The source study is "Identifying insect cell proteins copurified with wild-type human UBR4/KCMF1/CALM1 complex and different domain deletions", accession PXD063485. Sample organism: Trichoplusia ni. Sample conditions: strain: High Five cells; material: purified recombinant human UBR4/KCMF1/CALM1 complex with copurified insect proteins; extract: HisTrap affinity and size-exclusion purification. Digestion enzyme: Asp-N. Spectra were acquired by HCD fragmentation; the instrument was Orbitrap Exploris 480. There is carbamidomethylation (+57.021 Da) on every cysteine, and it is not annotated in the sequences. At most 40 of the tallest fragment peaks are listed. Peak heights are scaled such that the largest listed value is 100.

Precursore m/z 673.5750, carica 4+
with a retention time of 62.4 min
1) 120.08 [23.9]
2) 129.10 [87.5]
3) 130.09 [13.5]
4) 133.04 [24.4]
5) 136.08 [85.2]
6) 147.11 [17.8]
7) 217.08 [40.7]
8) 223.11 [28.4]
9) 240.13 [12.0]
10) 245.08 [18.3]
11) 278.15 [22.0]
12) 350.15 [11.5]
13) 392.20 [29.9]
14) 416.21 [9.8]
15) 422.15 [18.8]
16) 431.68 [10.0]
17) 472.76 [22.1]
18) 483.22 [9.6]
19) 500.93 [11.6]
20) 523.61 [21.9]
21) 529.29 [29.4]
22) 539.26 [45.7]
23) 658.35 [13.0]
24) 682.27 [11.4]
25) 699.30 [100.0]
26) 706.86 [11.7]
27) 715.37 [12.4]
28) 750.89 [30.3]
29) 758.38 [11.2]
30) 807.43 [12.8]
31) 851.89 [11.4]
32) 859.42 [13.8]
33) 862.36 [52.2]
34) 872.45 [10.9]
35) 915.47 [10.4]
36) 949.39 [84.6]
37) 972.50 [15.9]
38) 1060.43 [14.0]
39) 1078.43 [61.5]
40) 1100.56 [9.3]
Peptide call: DEKQKETIQSKNALESYCFNMK
Assignment confidence: 0.99
PTMs: only the fixed ones
Formula: C114H183N31O40S2
Precursor error: +1.1 ppm
Backbone bonds with an ion: 16 of 21
Observed mass: 2690.271 Da
Specificity: one end was not made by the enzyme
Assignments: y5 at 699.30 | y1-H2O at 129.10 | immonium Y at 136.08 | y7 at 949.39 | y8 at 1078.43 | y6 at 862.36 | y4 at 539.26 | a2 at 217.08 | b13^2 at 750.89 | y3 at 392.20 | immonium C(cam) at 133.04 | immonium F at 120.08 | y2 at 278.15 | internal-CFN at 422.15 | b2 at 245.08 | y1 at 147.11 | b8 at 972.50 | y8-H2O at 1060.43 | b7 at 859.42 | y1-NH3 at 130.09 | b11^2 at 658.35 | b14^2 at 807.43 | b12^2 at 715.37 | b12-NH3^2 at 706.86 | b13^3 at 500.93 | y5^2 at 350.15 | y14-NH3^2 at 851.89 | y5-NH3 at 682.27 | b6 at 758.38 | b16^2 at 915.47 | y6^2 at 431.68 | b4-H2O at 483.22 | b9 at 1100.56